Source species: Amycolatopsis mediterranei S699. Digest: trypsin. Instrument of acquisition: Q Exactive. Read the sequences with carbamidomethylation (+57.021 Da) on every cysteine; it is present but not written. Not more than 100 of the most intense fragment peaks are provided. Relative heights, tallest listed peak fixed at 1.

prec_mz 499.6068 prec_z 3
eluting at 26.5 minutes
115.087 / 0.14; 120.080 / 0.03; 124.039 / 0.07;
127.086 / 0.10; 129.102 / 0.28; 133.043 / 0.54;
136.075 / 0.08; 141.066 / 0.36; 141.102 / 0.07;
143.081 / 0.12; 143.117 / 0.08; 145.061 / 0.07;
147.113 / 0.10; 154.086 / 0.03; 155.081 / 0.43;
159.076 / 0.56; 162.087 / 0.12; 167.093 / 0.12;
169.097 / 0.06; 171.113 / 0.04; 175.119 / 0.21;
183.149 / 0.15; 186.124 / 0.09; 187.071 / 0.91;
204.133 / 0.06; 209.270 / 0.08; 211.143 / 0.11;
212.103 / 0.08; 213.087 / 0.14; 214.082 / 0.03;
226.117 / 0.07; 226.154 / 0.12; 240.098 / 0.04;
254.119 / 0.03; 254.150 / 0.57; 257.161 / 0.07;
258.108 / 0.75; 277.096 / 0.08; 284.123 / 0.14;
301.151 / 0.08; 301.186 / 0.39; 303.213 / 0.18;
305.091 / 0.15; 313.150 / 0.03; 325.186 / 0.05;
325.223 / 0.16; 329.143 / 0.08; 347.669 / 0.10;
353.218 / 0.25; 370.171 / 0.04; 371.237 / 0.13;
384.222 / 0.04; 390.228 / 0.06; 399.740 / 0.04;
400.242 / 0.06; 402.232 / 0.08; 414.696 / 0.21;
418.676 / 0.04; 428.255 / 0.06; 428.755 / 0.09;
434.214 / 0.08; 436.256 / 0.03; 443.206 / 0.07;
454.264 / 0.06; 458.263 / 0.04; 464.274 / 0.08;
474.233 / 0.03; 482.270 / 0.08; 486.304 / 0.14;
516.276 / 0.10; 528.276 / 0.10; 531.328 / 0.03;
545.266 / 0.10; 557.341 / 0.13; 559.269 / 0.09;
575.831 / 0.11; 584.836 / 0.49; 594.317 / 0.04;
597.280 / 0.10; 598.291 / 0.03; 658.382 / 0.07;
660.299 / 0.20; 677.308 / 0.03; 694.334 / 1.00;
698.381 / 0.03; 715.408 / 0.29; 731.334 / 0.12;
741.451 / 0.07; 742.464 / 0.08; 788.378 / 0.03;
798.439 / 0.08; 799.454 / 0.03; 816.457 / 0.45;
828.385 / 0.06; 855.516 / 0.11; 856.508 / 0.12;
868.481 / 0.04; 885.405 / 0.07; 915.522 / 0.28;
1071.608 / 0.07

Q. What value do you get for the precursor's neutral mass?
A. The m/z less the proton mass (1.00728), all multiplied by 3, is 1495.799 Da.

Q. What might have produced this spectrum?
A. GEAAPGVVTGTAGKPGK, probability 99%

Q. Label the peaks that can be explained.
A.
* 129.102 = y1-H2O
* 147.113 = y1
* 159.076 = a2
* 186.124 = y2-H2O
* 187.071 = b2
* 204.133 = y2
* 226.117 = int(APG)
* 240.098 = b3-H2O
* 254.150 = int(PGV)
* 257.161 = int(AGK)
* 258.108 = b3
* 301.151 = a4
* 301.186 = y3
* 325.186 = int(APGV)
* 329.143 = b4
* 353.218 = int(PGVV)
* 454.264 = int(PGVVT)
* 458.263 = y10++
* 486.304 = y5
* 557.341 = y6
* 575.831 = y13-H2O++
* 584.836 = y13++
* 658.382 = y7
* 698.381 = y8-NH3
* 715.408 = y8
* 798.439 = y9-H2O
* 816.457 = y9
* 915.522 = y10
* 1071.608 = y12

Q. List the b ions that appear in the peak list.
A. b2, b3 and b4.

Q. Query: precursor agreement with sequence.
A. The calculated m/z is 499.6071, so the error is -0.6 ppm.

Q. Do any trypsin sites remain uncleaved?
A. No.

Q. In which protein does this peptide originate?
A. 6-deoxyerythronolide-B synthase (RAM_03165, A0A9R0NR65), residues 537 to 553.